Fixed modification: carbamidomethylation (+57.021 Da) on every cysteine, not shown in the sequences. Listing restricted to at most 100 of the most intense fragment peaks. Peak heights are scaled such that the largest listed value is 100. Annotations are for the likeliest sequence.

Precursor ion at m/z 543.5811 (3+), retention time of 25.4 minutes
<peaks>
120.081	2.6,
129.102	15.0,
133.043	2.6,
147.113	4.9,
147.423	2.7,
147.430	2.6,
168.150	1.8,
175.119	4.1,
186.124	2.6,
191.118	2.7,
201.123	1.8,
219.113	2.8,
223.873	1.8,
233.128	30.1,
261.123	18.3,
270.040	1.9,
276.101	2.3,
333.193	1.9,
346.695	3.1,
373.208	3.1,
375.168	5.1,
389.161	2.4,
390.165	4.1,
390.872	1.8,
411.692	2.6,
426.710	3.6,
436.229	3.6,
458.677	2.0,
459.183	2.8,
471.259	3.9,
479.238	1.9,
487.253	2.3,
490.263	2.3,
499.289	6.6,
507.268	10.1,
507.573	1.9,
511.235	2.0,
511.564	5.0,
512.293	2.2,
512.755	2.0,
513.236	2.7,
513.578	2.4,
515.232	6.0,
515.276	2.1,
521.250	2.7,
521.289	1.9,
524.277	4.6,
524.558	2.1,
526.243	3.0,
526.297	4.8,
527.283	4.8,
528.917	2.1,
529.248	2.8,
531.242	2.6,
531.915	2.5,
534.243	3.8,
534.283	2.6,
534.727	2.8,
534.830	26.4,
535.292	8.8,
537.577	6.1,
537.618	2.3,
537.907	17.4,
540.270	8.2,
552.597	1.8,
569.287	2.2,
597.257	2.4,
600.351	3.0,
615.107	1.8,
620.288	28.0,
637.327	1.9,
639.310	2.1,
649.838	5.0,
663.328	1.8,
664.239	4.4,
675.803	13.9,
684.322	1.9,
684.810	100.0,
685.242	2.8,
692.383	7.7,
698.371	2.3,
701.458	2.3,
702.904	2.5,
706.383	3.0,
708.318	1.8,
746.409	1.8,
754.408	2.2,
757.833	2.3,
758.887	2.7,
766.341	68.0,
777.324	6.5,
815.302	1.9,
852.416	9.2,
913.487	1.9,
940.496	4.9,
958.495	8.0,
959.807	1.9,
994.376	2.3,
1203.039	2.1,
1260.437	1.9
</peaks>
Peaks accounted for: 175.119 is y1; 436.229 is y3; 507.268 is y4; 692.383 is y6; 346.695 is y6 2+; 852.416 is y7; 426.710 is y7 2+; 540.270 is y9 2+; 620.288 is y10 2+; 684.810 is y11 2+; 766.341 is y12 2+; 261.123 is b2; 390.165 is b3; 664.239 is b5; 777.324 is b6; 994.376 is b8; 597.257 is b10 2+; 675.803 is y11-H2O 2+; 757.833 is y12-NH3 2+; 233.128 is a2; 537.577 is precursor-H2O 3+; 537.907 is precursor-NH3 3+; 186.124 is int GK; 191.118 is int AF-CO; 219.113 is int AF; 120.081 is imm F; 133.043 is imm C(cam)
Possible identities:
* PYECNICGKAFNR (prob. 99%)
Matched intensity: 60%
Neutral mass: 1627.721 Da

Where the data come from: Sample details: run type: standard. The technique used to fragment the peptides was HCD. Source: synthetic peptides.